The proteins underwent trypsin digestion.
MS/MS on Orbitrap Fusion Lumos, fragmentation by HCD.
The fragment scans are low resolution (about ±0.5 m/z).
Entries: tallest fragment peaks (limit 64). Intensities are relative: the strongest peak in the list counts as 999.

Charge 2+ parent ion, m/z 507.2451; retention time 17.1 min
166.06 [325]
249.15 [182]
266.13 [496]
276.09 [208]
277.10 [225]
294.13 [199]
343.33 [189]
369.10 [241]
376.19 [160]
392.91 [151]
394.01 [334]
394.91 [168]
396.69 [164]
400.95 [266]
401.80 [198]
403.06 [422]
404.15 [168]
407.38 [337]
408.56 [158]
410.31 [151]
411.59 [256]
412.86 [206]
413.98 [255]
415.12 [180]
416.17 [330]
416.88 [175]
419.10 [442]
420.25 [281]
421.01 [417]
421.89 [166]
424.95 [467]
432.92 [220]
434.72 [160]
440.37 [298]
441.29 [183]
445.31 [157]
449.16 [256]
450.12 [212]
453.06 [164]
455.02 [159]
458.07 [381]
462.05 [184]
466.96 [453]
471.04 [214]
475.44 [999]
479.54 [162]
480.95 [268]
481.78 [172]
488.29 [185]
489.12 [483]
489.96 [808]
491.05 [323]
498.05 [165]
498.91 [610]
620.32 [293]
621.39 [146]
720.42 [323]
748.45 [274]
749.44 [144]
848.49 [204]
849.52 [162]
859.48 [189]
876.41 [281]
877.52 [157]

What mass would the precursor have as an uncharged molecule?
It is 1012.476 Da, since (m/z − 1.00728) × 2 gives that value.

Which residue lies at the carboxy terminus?
Methionine, written M.

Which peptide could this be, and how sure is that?
HQKPTQQM(ox) [99%]

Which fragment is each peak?
y1 (166.06); b2-NH3 (249.15); b2 (266.13); y2-H2O (276.09); y2-NH3 (277.10); y2 (294.13); b3-H2O (376.19); b7++ (424.95); y5 (620.32); y5 isotope (621.39); b6 (720.42); y6 (748.45); y6 isotope (749.44); b7 (848.49); y7 (876.41); y7 isotope (877.52)